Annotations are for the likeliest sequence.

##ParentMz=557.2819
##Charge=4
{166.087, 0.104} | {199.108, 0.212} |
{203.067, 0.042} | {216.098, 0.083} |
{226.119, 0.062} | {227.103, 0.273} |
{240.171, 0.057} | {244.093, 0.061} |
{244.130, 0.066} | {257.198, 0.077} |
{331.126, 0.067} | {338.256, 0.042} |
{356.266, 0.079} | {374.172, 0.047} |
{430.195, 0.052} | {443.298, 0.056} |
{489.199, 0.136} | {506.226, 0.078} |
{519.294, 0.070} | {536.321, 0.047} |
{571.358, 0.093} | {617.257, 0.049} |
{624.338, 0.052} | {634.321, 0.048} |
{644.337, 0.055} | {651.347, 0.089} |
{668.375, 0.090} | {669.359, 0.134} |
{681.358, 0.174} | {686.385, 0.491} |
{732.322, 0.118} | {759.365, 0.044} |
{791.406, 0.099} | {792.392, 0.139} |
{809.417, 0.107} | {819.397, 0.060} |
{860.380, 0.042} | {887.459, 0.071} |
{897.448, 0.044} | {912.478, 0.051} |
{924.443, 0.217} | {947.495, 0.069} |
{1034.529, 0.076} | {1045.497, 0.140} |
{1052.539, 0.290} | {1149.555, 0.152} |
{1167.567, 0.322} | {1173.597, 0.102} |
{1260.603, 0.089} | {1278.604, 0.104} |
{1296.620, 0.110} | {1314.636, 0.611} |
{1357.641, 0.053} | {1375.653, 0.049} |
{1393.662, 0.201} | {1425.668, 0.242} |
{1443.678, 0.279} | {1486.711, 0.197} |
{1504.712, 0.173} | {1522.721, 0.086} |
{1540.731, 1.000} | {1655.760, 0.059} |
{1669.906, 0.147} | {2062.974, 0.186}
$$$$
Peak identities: 166.087 = y1 +F, 624.338 = y5, 681.358 = y6 +G, 809.417 = y7 +Q, 924.443 = y8 +D, 1052.539 = y9 +K, 1167.567 = y10 +D, 1314.636 = y11 +F, 1443.678 = y12 +E, 1540.731 = y13 +P, 1655.760 = y14 +D, 257.198 = b2 +KK, 356.266 = b3 +V, 443.298 = b4 +S, 571.358 = b5 +Q, 686.385 = b6 +D, 912.478 = b8 +PE, 791.406 = y7-H2O, 792.392 = y7-NH3, 1034.529 = y9-H2O, 1149.555 = y10-H2O, 1296.620 = y11-H2O, 1425.668 = y12-H2O, 1522.721 = y13-H2O, 240.171 = b2-NH3, 338.256 = b3-H2O, 668.375 = b6-H2O, 669.359 = b6-NH3, 199.108 = internal PE-CO, 203.067 = internal SD, 216.098 = internal SQ, 227.103 = internal PE, 244.093 = internal QD, 244.130 = internal DK, 331.126 = internal SQD, 374.172 = internal PEF, 430.195 = internal VSQD, 489.199 = internal DPEF, 506.226 = internal FDKD, 732.322 = internal PEFDKD
Assignment: KKVSQDPEFDKDQGKKSDF [secure, 99%]
Mods: none
Formula: C97H152N26O34
Source protein: NADH dehydrogenase [ubiquinone] 1 beta subcomplex subunit 10 (ndub-10, Q93831)
Order taken from the database: K15-D18

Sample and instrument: This one is from Caenorhabditis elegans. Sample conditions: strain: syp-4::ha(ie29); gfp::cosa-1(meIs8); genotype: HA-tagged SYP-4, GFP-tagged COSA-1; material: meiotic nuclei from germline; time: young adult (48 hours after L1); medium: peptone-enriched nematode growth medium with E. coli OP50; treatment: bait: anti-HA antibody (SYP-4::HA); extract: anti-HA immunoprecipitation, in-gel digestion. The proteins were cleaved with chymotrypsin.